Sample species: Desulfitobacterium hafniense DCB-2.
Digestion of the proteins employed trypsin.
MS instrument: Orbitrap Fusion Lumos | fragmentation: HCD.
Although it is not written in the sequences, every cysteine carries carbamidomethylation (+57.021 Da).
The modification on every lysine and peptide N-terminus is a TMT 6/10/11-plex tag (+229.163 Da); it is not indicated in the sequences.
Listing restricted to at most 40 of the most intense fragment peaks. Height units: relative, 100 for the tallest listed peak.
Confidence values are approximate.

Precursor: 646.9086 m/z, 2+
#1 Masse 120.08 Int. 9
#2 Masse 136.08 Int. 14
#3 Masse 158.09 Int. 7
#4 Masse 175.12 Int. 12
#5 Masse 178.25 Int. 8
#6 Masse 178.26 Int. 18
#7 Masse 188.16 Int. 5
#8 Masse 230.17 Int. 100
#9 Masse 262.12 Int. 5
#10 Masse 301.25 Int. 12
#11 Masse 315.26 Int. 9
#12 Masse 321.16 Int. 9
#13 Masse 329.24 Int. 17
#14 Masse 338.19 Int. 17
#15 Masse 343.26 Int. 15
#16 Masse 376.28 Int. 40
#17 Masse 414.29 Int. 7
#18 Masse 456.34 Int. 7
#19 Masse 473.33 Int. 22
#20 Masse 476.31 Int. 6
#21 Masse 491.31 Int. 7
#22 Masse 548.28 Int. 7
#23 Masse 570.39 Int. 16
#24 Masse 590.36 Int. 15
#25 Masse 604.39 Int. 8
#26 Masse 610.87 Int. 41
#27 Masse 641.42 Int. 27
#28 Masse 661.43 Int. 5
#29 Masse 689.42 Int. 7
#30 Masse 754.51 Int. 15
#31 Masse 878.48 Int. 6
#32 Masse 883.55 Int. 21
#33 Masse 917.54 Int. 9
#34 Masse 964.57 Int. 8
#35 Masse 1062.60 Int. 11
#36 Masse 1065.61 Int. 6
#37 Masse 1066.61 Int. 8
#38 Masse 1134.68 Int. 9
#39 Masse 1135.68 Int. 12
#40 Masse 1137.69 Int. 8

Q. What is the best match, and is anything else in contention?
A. {"VFNVIDK": "99%"}

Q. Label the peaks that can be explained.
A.
376.28,y1
491.31,y2
604.39,y3
964.57,y6
329.24,b1
476.31,b2
590.36,b3
689.42,b4
917.54,b6
301.25,a1
661.43,a4
120.08,imm(F)
230.17,cleaved tag

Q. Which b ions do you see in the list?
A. b1, b2, b3, b4 and b6.

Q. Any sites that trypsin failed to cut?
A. None present.